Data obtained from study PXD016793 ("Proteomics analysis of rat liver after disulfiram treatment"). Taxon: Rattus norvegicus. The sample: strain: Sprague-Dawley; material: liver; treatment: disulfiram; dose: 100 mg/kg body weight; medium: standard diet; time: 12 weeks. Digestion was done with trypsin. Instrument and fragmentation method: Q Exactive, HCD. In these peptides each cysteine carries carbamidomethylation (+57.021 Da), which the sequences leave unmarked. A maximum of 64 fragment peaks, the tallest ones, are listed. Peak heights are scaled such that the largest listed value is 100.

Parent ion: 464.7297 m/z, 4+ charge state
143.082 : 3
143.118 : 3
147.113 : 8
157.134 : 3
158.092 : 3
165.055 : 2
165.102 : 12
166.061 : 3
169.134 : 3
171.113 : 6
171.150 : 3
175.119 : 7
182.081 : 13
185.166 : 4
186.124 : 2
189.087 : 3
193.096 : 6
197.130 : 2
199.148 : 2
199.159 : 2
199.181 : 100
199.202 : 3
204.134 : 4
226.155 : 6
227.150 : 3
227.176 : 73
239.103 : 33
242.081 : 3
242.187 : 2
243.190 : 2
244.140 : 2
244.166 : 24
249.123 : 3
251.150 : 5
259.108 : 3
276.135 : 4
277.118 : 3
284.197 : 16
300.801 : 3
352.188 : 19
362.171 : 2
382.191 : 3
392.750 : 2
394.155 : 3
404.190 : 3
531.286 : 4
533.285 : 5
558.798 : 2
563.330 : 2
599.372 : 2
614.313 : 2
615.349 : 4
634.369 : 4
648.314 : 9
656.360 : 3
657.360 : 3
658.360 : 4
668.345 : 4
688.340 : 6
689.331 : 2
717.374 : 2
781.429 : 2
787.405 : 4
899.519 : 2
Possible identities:
1. IHMPYTNAM[+15.9949]IHEVQR [high]
Monoisotopic mass: 1854.8869 Da
Precursor error: +1.5 ppm
Share of listed intensity explained: 6%
Bond coverage: 7 of 14
Protein: Cytochrome P450 2C12, female-specific (Cyp2c12, P11510)
Location: 343-357
Protein's organism: Rattus norvegicus
Measured neutral mass: 1854.890 Da
Explained peaks: 175.119: y(1), 531.286: y(4), 668.345: y(5), 781.429: y(6), 689.331: y(11)^2+, 251.150: b(2), 382.191: b(3), 158.092: y(1)-17